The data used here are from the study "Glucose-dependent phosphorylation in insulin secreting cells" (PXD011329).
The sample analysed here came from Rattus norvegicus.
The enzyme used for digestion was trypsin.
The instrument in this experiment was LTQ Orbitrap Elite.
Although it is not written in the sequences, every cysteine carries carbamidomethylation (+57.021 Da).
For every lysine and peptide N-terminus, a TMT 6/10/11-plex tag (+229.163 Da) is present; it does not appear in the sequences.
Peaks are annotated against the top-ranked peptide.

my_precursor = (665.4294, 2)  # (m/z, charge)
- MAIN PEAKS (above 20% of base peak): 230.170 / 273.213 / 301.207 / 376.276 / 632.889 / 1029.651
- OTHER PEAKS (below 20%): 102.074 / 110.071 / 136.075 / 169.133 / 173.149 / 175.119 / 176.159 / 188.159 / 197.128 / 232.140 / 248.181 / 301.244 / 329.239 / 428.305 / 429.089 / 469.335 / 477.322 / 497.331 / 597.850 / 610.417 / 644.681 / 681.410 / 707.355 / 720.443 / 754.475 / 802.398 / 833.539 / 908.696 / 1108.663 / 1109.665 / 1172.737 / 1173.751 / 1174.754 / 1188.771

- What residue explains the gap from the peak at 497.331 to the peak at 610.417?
  The peaks are 113.086 apart, matching leucine or isoleucine (L/I) with residue mass 113.084.

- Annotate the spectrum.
  y1 = 376.276 | y2 = 477.322 | y5 = 720.443 | y6 = 833.539 | y8 = 1029.651 | b1 = 301.207 | b3 = 497.331 | b4 = 610.417 | b6 = 754.475 | a1 = 273.213 | a3 = 469.335 | whole tag = 230.170

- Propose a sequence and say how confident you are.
  APVISGVTK
Confidence: almost certain
Not ruled out: none found

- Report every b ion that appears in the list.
  b1, b3, b4 and b6.